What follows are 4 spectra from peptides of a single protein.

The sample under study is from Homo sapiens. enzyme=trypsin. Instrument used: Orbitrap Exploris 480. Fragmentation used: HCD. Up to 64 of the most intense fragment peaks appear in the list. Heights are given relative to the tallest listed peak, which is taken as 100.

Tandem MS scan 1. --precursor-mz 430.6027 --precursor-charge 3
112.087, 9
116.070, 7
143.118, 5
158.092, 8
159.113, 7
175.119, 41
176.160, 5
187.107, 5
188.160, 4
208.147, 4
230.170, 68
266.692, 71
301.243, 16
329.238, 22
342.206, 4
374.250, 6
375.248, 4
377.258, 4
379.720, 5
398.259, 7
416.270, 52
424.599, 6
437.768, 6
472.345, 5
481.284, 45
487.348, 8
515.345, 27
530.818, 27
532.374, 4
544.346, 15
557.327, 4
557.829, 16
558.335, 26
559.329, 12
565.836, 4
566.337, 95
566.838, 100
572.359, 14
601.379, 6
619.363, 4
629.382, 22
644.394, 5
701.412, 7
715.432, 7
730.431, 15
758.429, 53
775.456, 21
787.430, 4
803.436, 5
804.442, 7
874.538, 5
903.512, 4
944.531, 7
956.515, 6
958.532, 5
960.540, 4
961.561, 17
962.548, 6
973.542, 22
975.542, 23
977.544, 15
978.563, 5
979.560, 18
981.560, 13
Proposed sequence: [+229.1629]-VSVGGEK[+229.1629]R
Confidence in the match: firm, 99%
Identified fragments: 112.087 [Imm-R-NH3] | 158.092 [y1-NH3] | 159.113 [internal SV-CO] | 175.119 [y1] | 187.107 [internal SV] | 230.170 [cleaved tag] | 266.692 [y2^2] | 301.243 [a1] | 329.238 [b1] | 379.720 [y5-NH3^2] | 398.259 [b2-H2O] | 416.270 [b2] | 424.599 [prec-H2O^3] | 437.768 [y6^2] | 481.284 [y7^2] | 487.348 [a3] | 532.374 [y2] | 572.359 [b4] | 629.382 [b5] | 644.394 [y3-NH3] | 701.412 [y4-NH3] | 730.431 [a6] | 758.429 [b6] | 775.456 [y5] | 874.538 [y6] | 944.531 [y7-NH3] | 961.561 [y7]

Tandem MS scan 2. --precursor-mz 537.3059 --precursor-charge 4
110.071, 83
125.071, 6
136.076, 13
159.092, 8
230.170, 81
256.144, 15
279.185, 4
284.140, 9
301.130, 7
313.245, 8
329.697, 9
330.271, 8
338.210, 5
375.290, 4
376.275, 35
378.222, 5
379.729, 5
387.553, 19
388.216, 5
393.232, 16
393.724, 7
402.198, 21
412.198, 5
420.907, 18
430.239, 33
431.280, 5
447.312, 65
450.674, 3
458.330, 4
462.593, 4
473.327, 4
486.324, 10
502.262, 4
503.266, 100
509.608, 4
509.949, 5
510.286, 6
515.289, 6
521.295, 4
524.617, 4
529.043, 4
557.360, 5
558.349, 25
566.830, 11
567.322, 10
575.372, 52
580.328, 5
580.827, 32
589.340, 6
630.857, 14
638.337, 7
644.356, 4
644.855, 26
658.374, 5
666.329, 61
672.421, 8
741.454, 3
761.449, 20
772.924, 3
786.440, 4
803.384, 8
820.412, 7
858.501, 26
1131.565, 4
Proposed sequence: [+229.1629]-GTDYHK[+229.1629]QPWQAK[+229.1629]
Confidence in the match: firm, 99%
Identified fragments: 110.071 [Imm-H] | 136.076 [Imm-Y] | 159.092 [Imm-W] | 230.170 [cleaved tag] | 256.144 [internal PW-CO] | 284.140 [internal PW] | 301.130 [internal YH] | 376.275 [y1] | 387.553 [b6^3] | 402.198 [b5^2] | 412.198 [internal QPW] | 430.239 [b7^3] | 447.312 [y2] | 458.330 [internal K[+229.1629]Q-CO] | 462.593 [b8^3] | 486.324 [internal K[+229.1629]Q] | 503.266 [b3] | 524.617 [b9^3] | 557.360 [y3-H2O] | 558.349 [y3-NH3] | 575.372 [y3] | 580.827 [b6^2] | 638.337 [a4] | 644.855 [b7^2] | 666.329 [b4] | 761.449 [y4] | 786.440 [internal YHK[+229.1629]Q] | 803.384 [b5] | 858.501 [y5]

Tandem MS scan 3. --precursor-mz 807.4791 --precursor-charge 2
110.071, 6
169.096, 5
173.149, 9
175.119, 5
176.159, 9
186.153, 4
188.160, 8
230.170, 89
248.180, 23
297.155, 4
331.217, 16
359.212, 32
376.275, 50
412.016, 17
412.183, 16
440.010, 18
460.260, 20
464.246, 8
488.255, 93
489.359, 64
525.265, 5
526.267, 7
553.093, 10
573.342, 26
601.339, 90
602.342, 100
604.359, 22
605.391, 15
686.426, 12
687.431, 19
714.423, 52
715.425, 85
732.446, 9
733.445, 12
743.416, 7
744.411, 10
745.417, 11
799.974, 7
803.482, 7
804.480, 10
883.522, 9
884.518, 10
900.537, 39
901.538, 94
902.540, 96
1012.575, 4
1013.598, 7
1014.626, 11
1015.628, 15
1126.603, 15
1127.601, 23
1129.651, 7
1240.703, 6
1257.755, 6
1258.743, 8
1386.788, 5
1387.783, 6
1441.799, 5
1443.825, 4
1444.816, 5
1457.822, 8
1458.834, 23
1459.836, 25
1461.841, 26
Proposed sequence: [+229.1629]-EELLPAQDIK[+229.1629]
Confidence in the match: firm, 99%
Identified fragments: 169.096 [internal PA] | 230.170 [cleaved tag] | 297.155 [internal PAQ] | 331.217 [a1] | 359.212 [b1] | 376.275 [y1] | 412.183 [internal PAQD] | 460.260 [a2] | 488.255 [b2] | 489.359 [y2] | 525.265 [internal PAQDI] | 573.342 [a3] | 601.339 [b3] | 686.426 [a4] | 714.423 [b4] | 732.446 [y4] | 803.482 [y5] | 900.537 [y6]

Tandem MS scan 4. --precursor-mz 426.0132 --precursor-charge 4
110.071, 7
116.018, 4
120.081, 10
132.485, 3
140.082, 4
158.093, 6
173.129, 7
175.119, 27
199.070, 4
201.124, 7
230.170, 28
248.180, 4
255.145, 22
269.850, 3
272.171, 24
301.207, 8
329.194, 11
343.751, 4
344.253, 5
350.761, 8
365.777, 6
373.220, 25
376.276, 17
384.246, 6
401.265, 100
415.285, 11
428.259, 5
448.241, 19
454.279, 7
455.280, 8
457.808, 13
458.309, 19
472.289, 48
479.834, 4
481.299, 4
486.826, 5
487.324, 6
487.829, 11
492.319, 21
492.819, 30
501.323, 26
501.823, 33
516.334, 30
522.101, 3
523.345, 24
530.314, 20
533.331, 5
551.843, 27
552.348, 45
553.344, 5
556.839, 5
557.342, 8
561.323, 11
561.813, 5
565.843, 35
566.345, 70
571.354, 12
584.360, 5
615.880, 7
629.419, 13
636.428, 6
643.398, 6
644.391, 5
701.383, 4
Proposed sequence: [+229.1629]-VK[+229.1629]DISEVVTPR
Confidence in the match: firm, 99%
Identified fragments: 158.093 [y1-NH3] | 173.129 [internal IS-CO] | 175.119 [y1] | 201.124 [internal IS] | 230.170 [cleaved tag] | 255.145 [y2-NH3] | 272.171 [y2] | 343.751 [b2^2] | 373.220 [y3] | 401.265 [b3^2] | 454.279 [y4-H2O] | 457.808 [b4^2] | 472.289 [y4] | 492.319 [b5-H2O^2] | 501.323 [b5^2] | 501.823 [b5^2+i] | 553.344 [y5-H2O] | 556.839 [b6-H2O^2] | 565.843 [b6^2] | 571.354 [y5]

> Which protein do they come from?
Complement factor B (CFB, P00751).

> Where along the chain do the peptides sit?
GTDYHKQPWQAK (487-498), VSVGGEKR (539-546), EELLPAQDIK (620-629), VKDISEVVTPR (669-679).

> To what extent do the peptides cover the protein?
Out of 764 residues, 41; that is 5%.